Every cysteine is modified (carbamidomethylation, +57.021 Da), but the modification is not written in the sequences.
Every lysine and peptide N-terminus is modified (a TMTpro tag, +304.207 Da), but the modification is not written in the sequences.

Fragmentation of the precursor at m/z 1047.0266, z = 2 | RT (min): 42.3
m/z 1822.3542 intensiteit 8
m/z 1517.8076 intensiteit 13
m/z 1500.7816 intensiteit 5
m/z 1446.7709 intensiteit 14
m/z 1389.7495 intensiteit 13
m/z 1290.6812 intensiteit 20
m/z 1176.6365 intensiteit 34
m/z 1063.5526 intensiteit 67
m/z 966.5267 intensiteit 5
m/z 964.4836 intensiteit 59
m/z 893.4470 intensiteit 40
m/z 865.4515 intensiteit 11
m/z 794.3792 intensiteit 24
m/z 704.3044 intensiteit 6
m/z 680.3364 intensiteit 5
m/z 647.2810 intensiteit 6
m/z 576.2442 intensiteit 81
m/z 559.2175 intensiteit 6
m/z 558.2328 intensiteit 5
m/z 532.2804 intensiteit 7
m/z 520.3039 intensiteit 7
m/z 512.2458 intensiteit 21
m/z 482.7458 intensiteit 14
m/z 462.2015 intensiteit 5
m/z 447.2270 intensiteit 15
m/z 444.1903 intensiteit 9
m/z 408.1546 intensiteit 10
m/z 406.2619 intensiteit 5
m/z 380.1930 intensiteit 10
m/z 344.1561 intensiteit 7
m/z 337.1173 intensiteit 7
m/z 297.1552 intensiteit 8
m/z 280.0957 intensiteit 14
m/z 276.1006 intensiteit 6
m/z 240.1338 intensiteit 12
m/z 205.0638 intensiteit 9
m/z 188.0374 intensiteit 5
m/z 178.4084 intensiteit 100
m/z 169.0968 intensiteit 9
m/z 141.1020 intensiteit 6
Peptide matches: {"TNCNVAVINVGAPAAGM[Oxidation]N": "99%"}
Mods: oxidation on M17
Molecular formula: C80[13C]7H146N24[15N]2O29S2
Calculated mass: 2092.0366 Da
Error: +1.0 ppm
Backbone bonds with an ion: 15 of 17
Species: Homo sapiens
Cleavage: one end was not made by the enzyme
Fragment ions:
m/z 141.1020: internal AP-CO
m/z 169.0968: internal AP
m/z 205.0638: internal GM[Oxidation]
m/z 240.1338: internal APA
m/z 276.1006: internal AGM[Oxidation]
m/z 280.0957: y2
m/z 297.1552: internal GAPA
m/z 337.1173: y3
m/z 344.1561: y4-CH4SO
m/z 406.2619: b1
m/z 408.1546: y4
m/z 444.1903: internal PAAGM[Oxidation]
m/z 512.2458: y6-CH4SO
m/z 520.3039: b2
m/z 559.2175: y6-NH3
m/z 576.2442: y6
m/z 647.2810: y7
m/z 680.3364: b3
m/z 704.3044: y8
m/z 794.3792: b4
m/z 865.4515: a5
m/z 893.4470: b5
m/z 964.4836: b6
m/z 1063.5526: b7
m/z 1176.6365: b8
m/z 1290.6812: b9
m/z 1389.7495: b10
m/z 1446.7709: b11
m/z 1500.7816: b12-NH3
m/z 1517.8076: b12

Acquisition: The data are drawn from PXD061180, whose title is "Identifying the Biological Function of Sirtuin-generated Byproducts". Organism: Homo sapiens. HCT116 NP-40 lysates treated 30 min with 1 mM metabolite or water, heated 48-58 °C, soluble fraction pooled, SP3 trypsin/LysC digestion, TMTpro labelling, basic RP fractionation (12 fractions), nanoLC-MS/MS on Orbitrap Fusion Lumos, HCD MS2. The proteins were cleaved with trypsin. Instrument = Orbitrap Fusion Lumos; fragmentation = HCD.